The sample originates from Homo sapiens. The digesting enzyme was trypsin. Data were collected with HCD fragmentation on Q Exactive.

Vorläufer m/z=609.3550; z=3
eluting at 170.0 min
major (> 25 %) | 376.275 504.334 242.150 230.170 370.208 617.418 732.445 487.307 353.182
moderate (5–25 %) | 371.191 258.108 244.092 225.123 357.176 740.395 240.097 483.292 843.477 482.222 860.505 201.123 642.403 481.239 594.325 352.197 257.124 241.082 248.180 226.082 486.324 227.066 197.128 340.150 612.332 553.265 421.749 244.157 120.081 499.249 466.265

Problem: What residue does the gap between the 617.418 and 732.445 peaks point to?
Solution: With a residue mass of 115.027, aspartate (D) matches the gap of 115.027.

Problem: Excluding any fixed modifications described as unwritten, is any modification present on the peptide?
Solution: Yes, it is modified: a TMT 6/10/11-plex tag on K13.

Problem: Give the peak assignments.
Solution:
ion	m/z
b(2)-NH3	225.12
tag ion	230.17
int(QE-H2O)	240.10
b(2)	242.15
int(QD)	244.09
y(2)-NH3 2+	244.16
int(QQ)	257.12
int(QE)	258.11
b(3)-H2O	352.20
b(3)-NH3	353.18
int(LQD)	357.18
b(3)	370.21
int(LQE)	371.19
y(1)	376.28
y(5)-H2O 2+	421.75
b(4)-NH3	466.27
b(4)	483.29
y(2)-H2O	486.32
int(QLQE)	499.25
y(2)	504.33
b(5)-NH3	594.33
y(3)	617.42
y(4)	732.45
b(6)	740.40
y(5)-NH3	843.48
y(5)	860.51

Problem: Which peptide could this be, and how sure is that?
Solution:
- IQQLQEILQDLQK[TMT6plex] - 99%

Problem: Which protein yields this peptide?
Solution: Ankycorbin (RAI14, Q9P0K7), residues 431 to 443.

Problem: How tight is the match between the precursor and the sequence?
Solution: The calculated value is m/z 609.3577, and the resulting error is -4.4 ppm.